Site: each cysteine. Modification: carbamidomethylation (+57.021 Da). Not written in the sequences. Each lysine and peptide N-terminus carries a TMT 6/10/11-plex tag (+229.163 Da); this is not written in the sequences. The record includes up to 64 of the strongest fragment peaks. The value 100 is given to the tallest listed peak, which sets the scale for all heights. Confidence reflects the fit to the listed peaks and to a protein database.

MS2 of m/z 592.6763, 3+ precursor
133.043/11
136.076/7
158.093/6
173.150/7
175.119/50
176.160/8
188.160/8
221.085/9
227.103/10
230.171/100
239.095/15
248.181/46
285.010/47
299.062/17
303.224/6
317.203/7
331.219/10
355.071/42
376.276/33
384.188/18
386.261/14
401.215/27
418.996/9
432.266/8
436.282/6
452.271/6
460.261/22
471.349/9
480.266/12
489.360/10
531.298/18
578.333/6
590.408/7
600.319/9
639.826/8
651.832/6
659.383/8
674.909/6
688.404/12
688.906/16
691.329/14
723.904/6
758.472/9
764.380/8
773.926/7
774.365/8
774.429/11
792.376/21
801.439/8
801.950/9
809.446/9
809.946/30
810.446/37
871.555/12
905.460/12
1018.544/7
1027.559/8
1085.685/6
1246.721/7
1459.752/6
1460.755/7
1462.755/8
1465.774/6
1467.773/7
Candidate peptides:
- TEACTILKPER, 99%
Modifications: only the fixed ones
Molecular formula: C71[13C]8H136N18[15N]2O23S
Monoisotopic mass: 1775.0017 Da
Intensity explained: 43%
Cleavages seen: 9 of 10
From protein: Protein prune homolog 2 (Prune2, Q52KR3)
Protein positions: 1457-1467
Protein's organism: Mus musculus
Peak annotations: imm. C(cam) 133.043, y1-NH3 158.093, y1 175.119, intact tag 230.171, a1 303.224, b1 331.219, y3-NH3 384.188, y3 401.215, a2 432.266, y5(2+) 436.282, b2 460.261, b3 531.298, b8(2+) 688.404, b8(2+) isotope 688.906, b4 691.329, y4 758.472, a5 764.380, b5-H2O 774.365, b5 792.376, y5 871.555, b6 905.460, b7 1018.544, y7 1085.685

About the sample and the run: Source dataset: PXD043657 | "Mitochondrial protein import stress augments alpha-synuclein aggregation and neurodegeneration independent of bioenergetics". Source species: Mus musculus. Recorded for this sample: material: spinal cord, Triton X-100 insoluble fraction; extract: 0.5% Triton X-100 insoluble fraction. The proteins had been digested by trypsin. Instrument = Orbitrap Fusion Lumos.